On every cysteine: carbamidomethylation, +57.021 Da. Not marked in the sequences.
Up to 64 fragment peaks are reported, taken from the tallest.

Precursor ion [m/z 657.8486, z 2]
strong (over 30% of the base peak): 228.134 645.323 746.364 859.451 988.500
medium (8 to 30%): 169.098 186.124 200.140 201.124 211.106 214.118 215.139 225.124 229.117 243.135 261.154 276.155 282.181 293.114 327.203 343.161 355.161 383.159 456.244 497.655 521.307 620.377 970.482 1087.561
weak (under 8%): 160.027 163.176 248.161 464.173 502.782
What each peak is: {"y2 +TK": 248.16, "y6": 645.32, "y7 +T": 746.36, "y8 +L": 859.45, "y9 +E": 988.50, "y10 +V": 1087.56, "b2 +IN": 228.13, "b3 +V": 327.20, "b4 +E": 456.24, "y9-H2O": 970.48, "b2-NH3": 211.11, "a2": 200.14, "int. NV-CO": 186.12, "int. VE-CO": 201.12, "int. NV": 214.12, "int. LT": 215.14, "int. EL-H2O": 225.12, "int. VE": 229.12, "int. EL": 243.14, "int. NVE": 343.16}
Potential peptides:
1. INVELTPDNATK (99%)
Mods: none; Theoretical neutral mass: 1313.6827 Da; Precursor mass error: -0.0 ppm; Cleavages seen: 6 of 11; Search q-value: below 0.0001; Protein match: Mannose-1-phosphate guanyltransferase (mpg, O66933); Protein positions: 395-406; Species: Aquifex aeolicus; Observed mass: 1313.683 Da; Residues whose order the peaks leave open: I1-N2, P7-A10, T11-K12

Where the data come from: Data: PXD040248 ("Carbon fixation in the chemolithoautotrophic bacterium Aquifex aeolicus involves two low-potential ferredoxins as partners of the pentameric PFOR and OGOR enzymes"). The sample was sourced from Aquifex aeolicus. Sample details: strain: VF5; material: cells; medium: SME mineral medium with thiosulfate under H2/CO2; time: late exponential phase; extract: total protein extract (5% SDS), S-Trap digestion. Protease: trypsin. The mass spectrometer used was Q Exactive, with HCD as the fragmentation method.